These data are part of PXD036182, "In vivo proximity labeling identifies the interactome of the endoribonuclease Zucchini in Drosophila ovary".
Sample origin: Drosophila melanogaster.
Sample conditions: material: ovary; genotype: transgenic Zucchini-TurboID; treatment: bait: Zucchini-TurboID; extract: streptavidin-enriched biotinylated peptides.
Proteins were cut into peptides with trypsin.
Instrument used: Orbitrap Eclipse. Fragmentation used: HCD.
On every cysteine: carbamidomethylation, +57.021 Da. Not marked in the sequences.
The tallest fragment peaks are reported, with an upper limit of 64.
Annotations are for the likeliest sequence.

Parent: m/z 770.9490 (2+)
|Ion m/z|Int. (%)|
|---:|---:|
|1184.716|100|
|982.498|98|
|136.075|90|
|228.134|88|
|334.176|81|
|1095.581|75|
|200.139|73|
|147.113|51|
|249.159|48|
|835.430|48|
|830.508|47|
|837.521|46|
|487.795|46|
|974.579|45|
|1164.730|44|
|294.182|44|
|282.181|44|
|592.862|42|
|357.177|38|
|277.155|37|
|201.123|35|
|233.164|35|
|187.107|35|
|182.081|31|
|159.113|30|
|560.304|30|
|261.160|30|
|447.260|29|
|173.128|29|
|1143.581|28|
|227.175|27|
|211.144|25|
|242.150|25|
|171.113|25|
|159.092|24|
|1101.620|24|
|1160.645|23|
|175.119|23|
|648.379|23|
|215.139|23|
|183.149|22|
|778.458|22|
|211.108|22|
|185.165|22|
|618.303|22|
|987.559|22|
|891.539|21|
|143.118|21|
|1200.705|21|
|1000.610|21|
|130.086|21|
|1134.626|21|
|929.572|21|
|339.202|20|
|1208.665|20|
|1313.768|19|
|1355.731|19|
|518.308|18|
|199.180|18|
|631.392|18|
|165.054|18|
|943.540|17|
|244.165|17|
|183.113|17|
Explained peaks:
y1 +K 147.113
y2 +F 294.182
y7 837.521
y8 +H 974.579
y8^2 487.795
y10 +PI 1184.716
y10^2 592.862
y11 +E 1313.768
b2 +NL 228.134
b3 +E 357.177
b9 987.559
b10 +F 1134.626
y1-NH3 130.086
y2-NH3 277.155
y11-H2O^2 648.379
b2-NH3 211.108
a2 200.139
PIHGL internal 518.308
PIHGLI internal 631.392
Ranking:
  NLEPIHGLIFLFK	0.99
Modifications: none
Chemical formula: C76H117N17O17
Mass error: +1.4 ppm
Matched intensity: 35%
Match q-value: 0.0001
Organism: Drosophila melanogaster
Precursor neutral mass: 1539.883 Da
Stretches of unproven order: N1-L2, P4-I5, G7-I9